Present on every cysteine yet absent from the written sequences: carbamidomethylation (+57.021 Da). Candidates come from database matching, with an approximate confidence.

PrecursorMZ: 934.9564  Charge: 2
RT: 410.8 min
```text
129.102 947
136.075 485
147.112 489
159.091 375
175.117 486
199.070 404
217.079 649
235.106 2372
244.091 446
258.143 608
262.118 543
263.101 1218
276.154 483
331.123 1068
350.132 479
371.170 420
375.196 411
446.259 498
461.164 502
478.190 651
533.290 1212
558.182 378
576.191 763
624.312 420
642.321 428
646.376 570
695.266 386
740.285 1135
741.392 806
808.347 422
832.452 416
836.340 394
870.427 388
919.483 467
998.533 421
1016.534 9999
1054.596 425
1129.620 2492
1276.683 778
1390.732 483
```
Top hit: DFSENFLPSWLSAVEK (confidence 99%)
PTMs: none; Elemental formula: C87H125N19O27; Calculated monoisotopic mass: 1867.8992 Da; Precursor mass error: -0.5 ppm; Backbone bonds with an ion: 13 of 15; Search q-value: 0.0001; Measured neutral mass: 1867.898 Da
Peak labels: 129.102 -> y1-H2O; 147.112 -> y1; 159.091 -> imm W; 199.070 -> internal-SE-H2O; 217.079 -> internal-SE; 235.106 -> a2; 244.091 -> internal-EN; 258.143 -> y2-H2O; 262.118 -> internal-NF; 263.101 -> b2; 276.154 -> y2; 331.123 -> internal-SEN; 350.132 -> b3; 371.170 -> internal-PSW; 446.259 -> y4; 461.164 -> b4-H2O; 478.190 -> internal-FSEN; 533.290 -> y5; 576.191 -> b5-NH3; 642.321 -> internal-PSWLSA; 646.376 -> y6; 740.285 -> b6; 832.452 -> y7; 836.340 -> b7-NH3; 919.483 -> y8; 998.533 -> y9-H2O; 1016.534 -> y9; 1129.620 -> y10; 1276.683 -> y11; 1390.732 -> y12

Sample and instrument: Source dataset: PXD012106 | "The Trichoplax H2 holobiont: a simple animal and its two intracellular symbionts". The origin of the sample is Trichoplax sp. H2. Sample details: material: whole animals. Enzyme: trypsin. Data were collected with HCD fragmentation on Q Exactive.